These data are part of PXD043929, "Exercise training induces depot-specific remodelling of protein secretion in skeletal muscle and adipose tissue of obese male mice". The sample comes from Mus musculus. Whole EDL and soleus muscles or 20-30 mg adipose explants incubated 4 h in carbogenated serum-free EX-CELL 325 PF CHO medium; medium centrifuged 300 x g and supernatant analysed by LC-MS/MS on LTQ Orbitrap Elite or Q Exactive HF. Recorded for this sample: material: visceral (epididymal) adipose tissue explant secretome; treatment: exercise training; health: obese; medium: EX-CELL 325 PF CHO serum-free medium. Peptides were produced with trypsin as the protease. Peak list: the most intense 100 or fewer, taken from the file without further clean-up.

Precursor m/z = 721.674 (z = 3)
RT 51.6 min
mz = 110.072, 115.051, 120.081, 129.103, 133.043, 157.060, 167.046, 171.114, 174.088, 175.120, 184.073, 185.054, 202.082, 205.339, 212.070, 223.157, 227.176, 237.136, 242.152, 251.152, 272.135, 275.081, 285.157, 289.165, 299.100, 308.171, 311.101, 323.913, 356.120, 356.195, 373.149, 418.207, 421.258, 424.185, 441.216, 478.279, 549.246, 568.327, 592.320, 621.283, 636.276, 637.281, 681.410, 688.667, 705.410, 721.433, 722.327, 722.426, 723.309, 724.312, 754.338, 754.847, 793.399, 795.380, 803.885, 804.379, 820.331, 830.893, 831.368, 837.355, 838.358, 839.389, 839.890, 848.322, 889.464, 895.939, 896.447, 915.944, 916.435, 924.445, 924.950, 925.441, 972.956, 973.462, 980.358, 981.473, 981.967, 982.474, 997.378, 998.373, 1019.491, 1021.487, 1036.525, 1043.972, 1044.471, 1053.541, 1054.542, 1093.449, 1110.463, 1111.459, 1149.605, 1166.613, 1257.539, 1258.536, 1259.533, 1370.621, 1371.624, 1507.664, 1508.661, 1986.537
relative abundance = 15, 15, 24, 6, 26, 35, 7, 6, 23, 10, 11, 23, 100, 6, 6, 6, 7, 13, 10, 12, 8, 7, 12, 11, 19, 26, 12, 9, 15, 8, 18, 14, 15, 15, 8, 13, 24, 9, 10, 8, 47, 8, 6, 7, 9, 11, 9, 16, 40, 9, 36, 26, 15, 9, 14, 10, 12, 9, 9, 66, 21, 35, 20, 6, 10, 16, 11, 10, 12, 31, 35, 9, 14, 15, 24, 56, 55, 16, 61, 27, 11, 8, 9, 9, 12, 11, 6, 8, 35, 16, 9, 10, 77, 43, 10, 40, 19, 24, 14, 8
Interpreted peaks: 110.072 immonium H; 120.081 immonium F; 133.043 immonium C(cam); 171.114 int(GL); 174.088 a2; 175.120 y1; 184.073 b2-H2O; 185.054 b2-NH3; 202.082 b2; 223.157 int(HI-CO); 237.136 int(VH); 242.152 int(GLA); 251.152 int(HI); 272.135 y2-NH3; 275.081 int(C[+57.0215]N); 285.157 int(NGL); 289.165 y2; 299.100 b3-NH3; 308.171 int(AVH); 356.120 b4-NH3; 356.195 int(NGLA); 373.149 b4; 418.207 y3; 421.258 int(LAVH); 549.246 y4; 636.276 y5; 637.281 y5 M+1; 723.309 y6; 724.312 y6 M+1; 754.338 y12++; 793.399 b8; 795.380 y13-NH3++; 803.885 y13++; 820.331 y7-NH3; 830.893 y14-NH3++; 837.355 y7; 838.358 y7 M+1; 839.389 y14++; 839.890 y14++ M+1; 889.464 b9-NH3; 895.939 y15++; 896.447 y15++ M+1; 915.944 y16-NH3++; 924.445 y16++; 924.950 y16++ M+1; 972.956 y17-NH3++; 973.462 y17-NH3++ M+1; 980.358 y8-NH3; 981.473 y17++; 981.967 y17++ M+1; 982.474 y17++ M+2; 997.378 y8; 998.373 y8 M+1; 1036.525 b10-NH3; 1053.541 b10; 1054.542 b10 M+1; 1093.449 y9-NH3; 1110.463 y9; 1111.459 y9 M+1; 1149.605 b11-NH3; 1166.613 b11; 1257.539 y10; 1258.536 y10 M+1; 1259.533 y10 M+2; 1370.621 y11; 1371.624 y11 M+1; 1507.664 y12; 1508.661 y12 M+1
Possible peptides:
  SNNGLAVHIFLC[+57.0215]NSSMENR (confidence 0.99)
Mods: carbamidomethylation on C12
Matched intensity: 81%
Cleavages seen: 17 of 18
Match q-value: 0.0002
Protein's organism: Mus musculus
Neutral mass: 2162.000 Da